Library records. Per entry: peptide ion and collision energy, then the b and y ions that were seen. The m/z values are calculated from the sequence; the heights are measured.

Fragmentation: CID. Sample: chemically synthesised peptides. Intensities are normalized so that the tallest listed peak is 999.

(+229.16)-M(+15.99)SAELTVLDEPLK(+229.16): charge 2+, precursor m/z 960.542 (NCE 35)
376.28 [230] (y1)
377.21 [60] (b1)
464.24 [20] (b2)
489.36 [40] (y2)
535.27 [30] (b3)
572.34 [40] (y8++)
586.41 [819] (y3)
664.32 [130] (b4)
715.46 [999] (y4)
777.40 [130] (b5)
830.48 [290] (y5)
878.45 [130] (b6)
943.57 [350] (y6)
977.52 [110] (b7)
1042.63 [210] (y7)
1090.60 [130] (b8)
1143.68 [310] (y8)
1205.63 [539] (b9)
1256.77 [190] (y9)
1334.67 [250] (b10)
1385.81 [80] (y10)
1456.85 [50] (y11)
1543.88 [90] (y12)
1544.81 [100] (b12)

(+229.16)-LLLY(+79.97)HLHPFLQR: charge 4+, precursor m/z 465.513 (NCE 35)
175.12 [20] (y1)
303.18 [70] (y2)
330.70 [999] (y5++)
343.25 [60] (b1)
349.87 [70] (y8+++)
399.22 [20] (y6++)
400.56 [50] (b7+++)
416.26 [350] (y3)
430.88 [80] (y9+++)
432.91 [30] (b8+++)
455.77 [80] (y7++)
456.34 [340] (b2)
475.26 [110] (b5++)
481.93 [20] (b9+++)
506.27 [40] (y11+++)
519.62 [10] (b10+++)
524.30 [110] (y8++)
531.80 [90] (b6++)
563.33 [150] (y4)
569.42 [130] (b3)
600.33 [549] (b7++)
645.81 [360] (y9++)
660.38 [130] (y5)
702.35 [20] (y10++)
722.39 [10] (b9++)
797.44 [40] (y6)
812.45 [40] (b4)
1062.60 [80] (b6)

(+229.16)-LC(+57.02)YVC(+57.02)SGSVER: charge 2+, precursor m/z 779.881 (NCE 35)
274.15 [10] (y5++)
304.16 [38] (y2)
343.25 [259] (b1)
403.23 [48] (y3)
447.21 [19] (y8++)
490.26 [58] (y4)
503.28 [355] (b2)
528.74 [38] (y9++)
547.28 [144] (y5)
608.76 [29] (y10++)
634.32 [327] (y6)
666.35 [586] (b3)
765.42 [999] (b4)
794.35 [384] (y7)
893.41 [413] (y8)
925.45 [384] (b5)
1012.48 [211] (b6)
1056.48 [490] (y9)
1069.50 [240] (b7)
1156.53 [327] (b8)
1216.51 [960] (y10)
1255.60 [211] (b9)
1384.64 [663] (b10)